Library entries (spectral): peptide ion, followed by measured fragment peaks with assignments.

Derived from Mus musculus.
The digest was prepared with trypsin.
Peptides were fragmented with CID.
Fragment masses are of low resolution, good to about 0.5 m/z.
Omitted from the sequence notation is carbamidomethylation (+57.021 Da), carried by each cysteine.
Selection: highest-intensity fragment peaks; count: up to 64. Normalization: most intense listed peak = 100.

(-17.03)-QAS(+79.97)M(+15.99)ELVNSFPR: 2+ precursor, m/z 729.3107
'272.28' '13' <y2>
'419.20' '19' <y3>
'506.45' '9' <y4>
'509.67' '26'
'528.21' '11' <b5-H3PO4>
'566.61' '14'
'583.97' '40'
'611.57' '11'
'612.21' '22'
'620.39' '89' <y5>
'621.46' '18' <y5 M+1>
'626.20' '14' <b5>
'641.31' '25' <b6-H3PO4>
'644.82' '10'
'648.41' '9'
'652.96' '18'
'666.97' '13'
'671.57' '30'
'675.07' '16'
'675.91' '16'
'680.26' '100' <p-H3PO4++>
'680.99' '38'
'681.95' '9'
'685.74' '12'
'690.47' '27'
'691.28' '16'
'692.23' '10'
'694.68' '8'
'696.06' '62'
'697.14' '72'
'698.99' '10'
'700.93' '15'
'704.32' '9'
'705.47' '38'
'708.65' '11'
'710.42' '13'
'711.51' '25'
'712.66' '19'
'714.43' '19'
'715.28' '19'
'717.08' '12'
'717.93' '9'
'719.67' '50'
'720.76' '46'
'738.64' '11'
'739.31' '32' <b6>
'740.44' '22'
'820.28' '13' <b7-H2O>
'822.39' '8'
'824.55' '9'
'830.78' '8'
'831.64' '14'
'832.56' '11' <y7>
'838.39' '74' <b7>
'839.42' '22' <b7 M+1>
'851.17' '11'
'917.27' '36'
'918.07' '14'
'921.18' '11'
'1018.43' '23'
'1019.45' '13'
'1039.37' '11' <b9>
'1167.82' '9'
'1168.52' '11' <b10-H2O>
Certainty: 0.99

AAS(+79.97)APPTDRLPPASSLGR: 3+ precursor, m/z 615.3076
'283.07' '8' <b4-H3PO4>
'283.78' '6'
'344.36' '1'
'380.14' '1'
'392.81' '35' <y8++>
'393.85' '1'
'482.02' '13' <b10-H3PO4++>
'482.85' '1'
'488.96' '21' <y14+++>
'516.65' '3'
'517.26' '1'
'527.29' '3' <y10++>
'530.40' '14' <b11-H3PO4++>
'531.30' '2'
'535.51' '22' <y16-H3PO4+++>
'536.13' '6'
'550.59' '2'
'556.60' '2'
'568.07' '1'
'568.75' '2'
'570.56' '1'
'576.68' '3'
'578.46' '1'
'579.65' '5' <b11++>
'582.97' '86' <p-H3PO4+++>
'583.91' '3'
'584.82' '2'
'586.38' '1'
'591.78' '3' <y17+++>
'663.51' '1'
'681.01' '1'
'684.09' '5' <y13++>
'684.99' '1'
'687.47' '9' <y7>
'688.47' '3' <y7 M+1>
'723.58' '2'
'732.69' '100' <y14++>
'733.50' '27'
'768.18' '6' <y15++>
'784.48' '8' <y8>
'785.55' '3' <y8 M+1>
'802.66' '7' <y16-H3PO4++>
'803.39' '1'
'825.25' '4'
'851.77' '7' <y16++>
'852.46' '2'
'962.70' '1'
'963.59' '1'
'1060.53' '11' <b10>
'1061.39' '5' <b10 M+1>
'1062.42' '1'
Certainty: 0.99